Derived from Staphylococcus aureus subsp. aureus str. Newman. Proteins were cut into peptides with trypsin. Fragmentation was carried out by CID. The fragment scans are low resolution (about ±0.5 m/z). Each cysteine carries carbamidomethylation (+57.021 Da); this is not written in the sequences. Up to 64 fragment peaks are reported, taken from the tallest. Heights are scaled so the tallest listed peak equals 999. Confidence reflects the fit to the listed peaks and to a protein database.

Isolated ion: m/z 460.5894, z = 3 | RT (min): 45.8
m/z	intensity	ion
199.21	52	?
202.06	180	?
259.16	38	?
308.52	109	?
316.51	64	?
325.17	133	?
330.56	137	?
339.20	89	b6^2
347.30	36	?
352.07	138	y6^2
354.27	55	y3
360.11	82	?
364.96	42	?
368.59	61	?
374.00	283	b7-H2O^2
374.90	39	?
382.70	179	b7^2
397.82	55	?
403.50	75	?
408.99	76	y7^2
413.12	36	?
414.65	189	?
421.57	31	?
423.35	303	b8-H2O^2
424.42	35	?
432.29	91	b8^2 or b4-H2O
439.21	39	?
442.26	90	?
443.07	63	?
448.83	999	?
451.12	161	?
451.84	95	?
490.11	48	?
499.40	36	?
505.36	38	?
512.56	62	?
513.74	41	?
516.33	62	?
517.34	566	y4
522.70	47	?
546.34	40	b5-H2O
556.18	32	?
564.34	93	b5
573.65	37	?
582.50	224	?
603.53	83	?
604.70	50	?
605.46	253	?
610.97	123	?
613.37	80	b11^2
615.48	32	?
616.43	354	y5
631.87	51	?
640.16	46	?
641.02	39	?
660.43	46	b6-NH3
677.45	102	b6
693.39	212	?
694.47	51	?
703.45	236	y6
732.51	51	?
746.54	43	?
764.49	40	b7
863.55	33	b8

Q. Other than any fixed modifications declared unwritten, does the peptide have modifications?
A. Yes, specifically a heavy SILAC label on K12.

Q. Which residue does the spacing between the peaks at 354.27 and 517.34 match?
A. Difference 163.07, in line with tyrosine (Y) (residue mass 163.06).

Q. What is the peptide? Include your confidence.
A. QHIANLSVYAQK(+8.01) - near certain